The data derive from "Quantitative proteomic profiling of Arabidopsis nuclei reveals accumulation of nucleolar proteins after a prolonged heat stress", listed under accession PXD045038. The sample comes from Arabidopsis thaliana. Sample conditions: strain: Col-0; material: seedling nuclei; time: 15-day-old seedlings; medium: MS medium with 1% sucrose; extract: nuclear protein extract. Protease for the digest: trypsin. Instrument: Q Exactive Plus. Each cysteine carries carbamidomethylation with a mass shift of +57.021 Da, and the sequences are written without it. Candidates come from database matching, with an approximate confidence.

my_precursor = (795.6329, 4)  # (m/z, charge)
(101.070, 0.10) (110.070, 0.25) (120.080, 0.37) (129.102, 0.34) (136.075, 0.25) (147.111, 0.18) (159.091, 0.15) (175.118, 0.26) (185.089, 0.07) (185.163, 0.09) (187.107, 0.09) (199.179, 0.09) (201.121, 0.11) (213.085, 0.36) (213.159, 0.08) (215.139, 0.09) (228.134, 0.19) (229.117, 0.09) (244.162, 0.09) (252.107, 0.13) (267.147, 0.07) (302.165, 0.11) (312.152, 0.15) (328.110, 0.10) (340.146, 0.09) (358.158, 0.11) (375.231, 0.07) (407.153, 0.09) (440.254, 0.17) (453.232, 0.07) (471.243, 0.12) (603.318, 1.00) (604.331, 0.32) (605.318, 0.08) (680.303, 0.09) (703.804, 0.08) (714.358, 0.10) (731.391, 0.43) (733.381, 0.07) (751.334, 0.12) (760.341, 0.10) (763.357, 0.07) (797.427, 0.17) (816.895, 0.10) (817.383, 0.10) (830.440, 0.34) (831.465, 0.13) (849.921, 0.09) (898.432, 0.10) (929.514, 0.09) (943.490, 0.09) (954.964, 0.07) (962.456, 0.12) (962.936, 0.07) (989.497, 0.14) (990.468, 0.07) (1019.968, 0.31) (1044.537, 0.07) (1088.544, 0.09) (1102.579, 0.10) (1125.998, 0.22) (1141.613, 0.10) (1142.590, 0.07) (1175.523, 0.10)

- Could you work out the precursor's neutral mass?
  3178.502 Da, where the mass equals 4 times (m/z − 1.00728).

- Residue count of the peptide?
  The peptide is 28 residues long.

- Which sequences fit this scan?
  HNTEKAQEEMAHLLYGADPDVVQPMTVR - secure

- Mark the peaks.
  175.118 y1
375.231 y3
603.318 y5
302.165 y5(2+)
731.391 y6
830.440 y7
929.514 y8
1044.537 y9
1141.613 y10
252.107 b2
703.804 b12(2+)
760.341 b13(2+)
816.895 b14(2+)
898.432 b15(2+)
962.456 b17(2+)
1019.968 b18(2+)
680.303 b18(3+)
1125.998 b20(2+)
1175.523 b21(2+)
714.358 y6-NH3
751.334 b13-H2O(2+)
185.089 DP-CO internal
201.121 TV internal
213.085 DP internal
228.134 VQ internal
312.152 PDV internal
328.110 DPD internal
407.153 YGAD internal
101.070 imm Q
110.070 imm H
136.075 imm Y

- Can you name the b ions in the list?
  b2, b12, b13, b14, b15, b17, b18, b20 and b21.

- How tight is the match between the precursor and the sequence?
  Calculated m/z 795.6367 implies an error of -4.7 ppm.

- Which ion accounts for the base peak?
  Ion y5 is the peak at m/z 603.318: the last 5 residues (PMTVR), charge 1+.

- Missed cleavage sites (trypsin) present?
  1 missed: after K5.